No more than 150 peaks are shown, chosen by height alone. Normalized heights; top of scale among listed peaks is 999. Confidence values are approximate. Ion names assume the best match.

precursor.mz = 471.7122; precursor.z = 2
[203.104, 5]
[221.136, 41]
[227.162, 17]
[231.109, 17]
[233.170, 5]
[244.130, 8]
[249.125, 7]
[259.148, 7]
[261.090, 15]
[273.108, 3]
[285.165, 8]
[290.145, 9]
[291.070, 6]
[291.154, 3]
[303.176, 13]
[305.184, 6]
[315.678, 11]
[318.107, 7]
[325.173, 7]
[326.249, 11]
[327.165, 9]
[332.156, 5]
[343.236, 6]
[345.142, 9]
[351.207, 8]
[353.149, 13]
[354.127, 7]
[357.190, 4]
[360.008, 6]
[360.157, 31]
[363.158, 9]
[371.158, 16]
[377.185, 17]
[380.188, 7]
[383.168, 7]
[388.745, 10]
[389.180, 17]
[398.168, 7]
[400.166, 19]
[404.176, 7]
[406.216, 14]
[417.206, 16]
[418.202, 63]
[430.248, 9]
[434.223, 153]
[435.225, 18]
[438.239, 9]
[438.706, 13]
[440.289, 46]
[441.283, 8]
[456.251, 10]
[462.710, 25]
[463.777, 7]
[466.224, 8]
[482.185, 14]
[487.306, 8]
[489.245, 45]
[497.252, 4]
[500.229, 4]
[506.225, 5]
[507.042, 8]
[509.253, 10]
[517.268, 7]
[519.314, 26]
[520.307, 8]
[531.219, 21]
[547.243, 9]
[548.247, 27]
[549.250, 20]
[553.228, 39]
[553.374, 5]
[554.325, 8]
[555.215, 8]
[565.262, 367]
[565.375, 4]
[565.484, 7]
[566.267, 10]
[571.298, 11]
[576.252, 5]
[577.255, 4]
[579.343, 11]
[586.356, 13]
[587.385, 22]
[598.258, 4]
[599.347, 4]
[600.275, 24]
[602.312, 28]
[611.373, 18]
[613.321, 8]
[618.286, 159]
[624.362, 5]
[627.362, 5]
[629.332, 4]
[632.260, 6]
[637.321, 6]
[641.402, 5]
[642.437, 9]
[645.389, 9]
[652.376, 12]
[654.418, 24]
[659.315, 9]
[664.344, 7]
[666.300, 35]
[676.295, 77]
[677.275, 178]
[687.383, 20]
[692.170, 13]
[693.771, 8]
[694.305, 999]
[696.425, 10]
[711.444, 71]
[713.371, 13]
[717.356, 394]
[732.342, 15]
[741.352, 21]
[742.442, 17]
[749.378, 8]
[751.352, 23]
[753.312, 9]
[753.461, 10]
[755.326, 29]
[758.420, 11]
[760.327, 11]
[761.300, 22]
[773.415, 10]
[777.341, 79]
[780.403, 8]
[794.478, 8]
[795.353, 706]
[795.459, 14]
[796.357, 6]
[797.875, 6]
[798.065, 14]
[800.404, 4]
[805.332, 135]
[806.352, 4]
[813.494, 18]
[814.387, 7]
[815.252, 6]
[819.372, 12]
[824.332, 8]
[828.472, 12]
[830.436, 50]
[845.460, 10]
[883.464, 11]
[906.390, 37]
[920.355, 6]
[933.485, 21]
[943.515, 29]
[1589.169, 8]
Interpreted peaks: y2 (303.18), y3 (434.22), y4 (565.26), y5 (694.31), y6 (795.35), b2 (249.13), y5-18 (676.30), y5-17 (677.28), y6-18 (777.34), b3-18 (360.16), parent-18^2+ (462.71), internal-EM (261.09), y3 isotope (435.23), y4 isotope (566.27), y6 isotope (796.36)
First choice: FTEMMQR
Estimated probability: 0.99
PTMs: none | Elemental formula: C39H63N11O12S2 | Theoretical neutral mass: 941.4099 Da | Error: -0.1 ppm | Intensity explained: 52% | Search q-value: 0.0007 | Order not shown by the fragments: Q6-R7

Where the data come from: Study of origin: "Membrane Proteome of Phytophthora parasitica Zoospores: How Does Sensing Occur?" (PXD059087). Sample origin: Phytophthora nicotianae. Conditions of this sample: material: zoospore flagella membrane fraction; time: zoospore stage; medium: V8 liquid medium, then 2% water agar for 7 days, zoospores released in water; extract: membrane-enriched (Mem-PER), SDS-PAGE gel band in-gel tryptic digest. Cleaved with trypsin. Recorded on timsTOF Pro.